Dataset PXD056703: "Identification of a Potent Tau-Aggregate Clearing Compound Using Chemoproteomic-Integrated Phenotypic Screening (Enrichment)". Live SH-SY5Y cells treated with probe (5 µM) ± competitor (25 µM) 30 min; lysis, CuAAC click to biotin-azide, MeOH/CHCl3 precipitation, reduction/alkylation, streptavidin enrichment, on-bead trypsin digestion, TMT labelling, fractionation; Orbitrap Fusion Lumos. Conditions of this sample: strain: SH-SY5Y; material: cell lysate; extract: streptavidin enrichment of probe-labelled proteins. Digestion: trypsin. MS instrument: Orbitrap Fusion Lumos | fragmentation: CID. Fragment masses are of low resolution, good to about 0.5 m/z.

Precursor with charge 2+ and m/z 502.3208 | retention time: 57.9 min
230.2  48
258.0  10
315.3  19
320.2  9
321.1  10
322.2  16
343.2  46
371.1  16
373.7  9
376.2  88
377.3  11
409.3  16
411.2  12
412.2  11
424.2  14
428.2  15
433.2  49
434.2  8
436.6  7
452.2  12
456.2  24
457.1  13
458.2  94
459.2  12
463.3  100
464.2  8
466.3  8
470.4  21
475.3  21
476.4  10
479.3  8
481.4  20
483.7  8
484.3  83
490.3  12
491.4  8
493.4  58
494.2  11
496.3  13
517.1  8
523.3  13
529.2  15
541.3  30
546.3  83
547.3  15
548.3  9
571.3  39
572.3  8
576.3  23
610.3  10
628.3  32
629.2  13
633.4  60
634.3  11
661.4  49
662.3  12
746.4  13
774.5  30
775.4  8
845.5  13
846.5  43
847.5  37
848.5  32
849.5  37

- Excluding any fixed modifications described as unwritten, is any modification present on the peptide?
  Yes, record a TMT 6/10/11-plex tag on K8.

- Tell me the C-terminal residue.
  K (lysine).

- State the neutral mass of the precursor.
  Computed: 1002.627 Da. Method: (m/z − 1.00728) × 2.

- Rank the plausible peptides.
    VSALGLSK[TMT6plex], 99%

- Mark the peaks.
  376.2 → y1+
463.3 → y2+
576.3 → y3+
633.4 → y4+
746.4 → y5+
373.7 → y5++
409.3 → y6++
258.0 → b3+
371.1 → b4+
428.2 → b5+
541.3 → b6+
628.3 → b7+
523.3 → b6-H2O+
610.3 → b7-H2O+
230.2 → a3+
493.4 → precursor-H2O++
377.3 → y1+ M+1
464.2 → y2+ M+1
629.2 → b7+ M+1
634.3 → y4+ M+1

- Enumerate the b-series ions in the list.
  b3, b4, b5, b6 and b7.

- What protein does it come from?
  Inactive tyrosine-protein kinase 7 (PTK7, Q13308), residues 946 to 953.